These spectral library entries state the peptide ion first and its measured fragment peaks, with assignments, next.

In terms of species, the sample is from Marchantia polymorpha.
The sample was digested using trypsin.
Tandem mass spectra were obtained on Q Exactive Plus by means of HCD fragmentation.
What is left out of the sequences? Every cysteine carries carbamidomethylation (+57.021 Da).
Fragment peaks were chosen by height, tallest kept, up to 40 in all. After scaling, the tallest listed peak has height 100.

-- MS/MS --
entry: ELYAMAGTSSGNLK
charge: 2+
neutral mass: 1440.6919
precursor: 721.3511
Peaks
{104.053, 6} immonium M
{136.076, 100} immonium Y
{147.113, 9} y1
{175.090, 6} int AM-CO
{197.128, 10}
{203.084, 8} int AM
{207.112, 10} int YA-CO
{211.107, 5}
{215.139, 66} a2
{225.123, 9} b2-H2O
{228.134, 15} int NL
{235.107, 22} int YA
{243.134, 62} b2
{253.117, 6}
{299.138, 5}
{348.189, 6} int LYA
{360.191, 10}
{366.146, 9} int YAM
{374.238, 5} y3
{388.186, 49} b3-H2O
{406.197, 28} b3
{431.268, 7}
{459.223, 40} b4-H2O
{466.252, 8}
{477.236, 16} b4
{518.294, 14} y5
{537.289, 7}
{590.263, 5} b5-H2O
{605.326, 19} y6
{652.310, 8}
{706.372, 14} y7
{745.383, 8} y8-H2O
{754.350, 5}
{763.394, 86} y8
{816.424, 8} y9-H2O
{817.409, 5} y9-NH3
{834.430, 100} y9
{965.472, 70} y10
{1036.508, 53} y11
{1199.570, 29} y12
Reliability: 0.99

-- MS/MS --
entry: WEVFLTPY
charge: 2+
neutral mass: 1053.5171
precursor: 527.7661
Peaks
{120.081, 6} immonium F
{130.065, 3}
{136.075, 3} immonium Y
{159.091, 11} immonium W
{170.060, 5}
{171.113, 2} int TP-CO
{182.081, 5} y1
{199.107, 3} int TP
{215.138, 2} int LT
{216.101, 2}
{229.118, 3} int EV
{233.128, 2}
{247.143, 5} int VF
{279.133, 100} y2
{279.165, 2}
{288.134, 6} a2
{299.101, 3}
{300.982, 7}
{316.128, 18} b2
{344.197, 3} int FLT-H2O
{358.175, 2} int EVF-H2O
{360.230, 2} int VFL
{362.207, 3} int FLT
{370.174, 2}
{376.186, 4} int EVF
{380.180, 5} y3
{398.171, 3}
{399.165, 3}
{415.197, 9} b3
{417.171, 3}
{429.212, 2}
{443.259, 2}
{461.274, 2} int VFLT
{463.196, 2}
{475.264, 2}
{498.234, 2}
{516.247, 3}
{530.267, 2}
{534.272, 2} a4
{562.261, 3} b4
Reliability: 0.99